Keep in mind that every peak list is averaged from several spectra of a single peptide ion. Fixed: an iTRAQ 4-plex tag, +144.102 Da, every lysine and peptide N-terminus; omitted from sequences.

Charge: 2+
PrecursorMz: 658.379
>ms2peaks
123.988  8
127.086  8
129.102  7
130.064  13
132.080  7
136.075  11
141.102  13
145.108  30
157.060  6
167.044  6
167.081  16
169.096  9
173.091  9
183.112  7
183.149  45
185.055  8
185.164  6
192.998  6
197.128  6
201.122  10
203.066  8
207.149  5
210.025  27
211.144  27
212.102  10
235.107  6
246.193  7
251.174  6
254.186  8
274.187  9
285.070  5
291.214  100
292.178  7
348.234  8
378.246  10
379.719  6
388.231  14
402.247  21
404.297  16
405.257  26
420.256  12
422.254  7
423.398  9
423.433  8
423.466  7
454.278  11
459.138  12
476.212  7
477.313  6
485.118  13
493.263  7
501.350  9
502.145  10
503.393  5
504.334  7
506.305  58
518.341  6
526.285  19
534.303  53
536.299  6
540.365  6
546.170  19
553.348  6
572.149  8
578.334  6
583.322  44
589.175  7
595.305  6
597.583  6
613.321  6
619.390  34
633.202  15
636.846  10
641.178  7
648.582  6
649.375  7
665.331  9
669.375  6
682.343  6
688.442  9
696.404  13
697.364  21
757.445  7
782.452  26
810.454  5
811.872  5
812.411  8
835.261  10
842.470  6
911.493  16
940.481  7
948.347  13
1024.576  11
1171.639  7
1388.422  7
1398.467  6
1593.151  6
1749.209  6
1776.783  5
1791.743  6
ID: FLEYLTNK
Est. probability: 0.99
Calculated monoisotopic mass: 1314.7427 Da; Backbone bonds with an ion: 7 of 7
Assignments: 136.075 [Y immonium]; 145.108 [intact tag]; 274.187 [y1-NH3]; 291.214 [y1]; 292.178 [b1]; 388.231 [y2-NH3]; 405.257 [b2]; 506.305 [y3]; 534.303 [b3]; 619.390 [y4]; 649.375 [p-H2O^2+]; 669.375 [a4]; 697.364 [b4]; 782.452 [y5]; 810.454 [b5]; 911.493 [b6]; 1024.576 [y7]

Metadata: Source species: Plasmodium falciparum. The fragmentation method was HCD.